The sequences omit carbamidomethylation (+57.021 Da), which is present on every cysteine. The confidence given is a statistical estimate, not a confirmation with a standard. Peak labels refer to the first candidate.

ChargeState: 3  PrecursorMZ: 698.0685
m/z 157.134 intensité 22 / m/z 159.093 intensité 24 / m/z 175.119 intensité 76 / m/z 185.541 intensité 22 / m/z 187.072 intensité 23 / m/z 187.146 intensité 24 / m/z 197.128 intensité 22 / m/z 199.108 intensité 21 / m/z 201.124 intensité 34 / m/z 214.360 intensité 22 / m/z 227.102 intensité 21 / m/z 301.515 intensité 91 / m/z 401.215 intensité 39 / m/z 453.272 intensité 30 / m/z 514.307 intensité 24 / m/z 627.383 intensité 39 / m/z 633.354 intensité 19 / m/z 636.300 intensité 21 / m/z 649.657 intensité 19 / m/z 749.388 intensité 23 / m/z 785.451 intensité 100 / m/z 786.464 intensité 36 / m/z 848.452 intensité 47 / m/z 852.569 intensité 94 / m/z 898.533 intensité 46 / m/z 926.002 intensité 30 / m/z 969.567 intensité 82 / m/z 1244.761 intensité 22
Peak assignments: 175.119 is y1, 401.215 is y3, 514.307 is y4, 627.383 is y5, 785.451 is y7, 898.533 is y8, 969.567 is y9, 1244.761 is y11, 926.002 is y17++, 749.388 is b7, 848.452 is b8, 199.108 is int. PE-CO, 201.124 is int. LS, 227.102 is int. PE, 453.272 is int. LLPE
Top hit: KLSGFDTVFKALSALLPER (very high)
Molecular formula: C97H158N24O27; Calculated monoisotopic mass: 2091.1728 Da; Precursor error: +5.2 ppm; Backbone bonds with an ion: 10 of 18; Observed mass: 2091.184 Da; Residues the ladder does not order: K1-L2, S3-T7, F9-K10, S13-A14, P17-E18

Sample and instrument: Source organism: Streptomyces peucetius subsp. caesius. Peptides were produced with trypsin as the protease. Peptides were fragmented with HCD and the spectra were recorded on Q Exactive HF.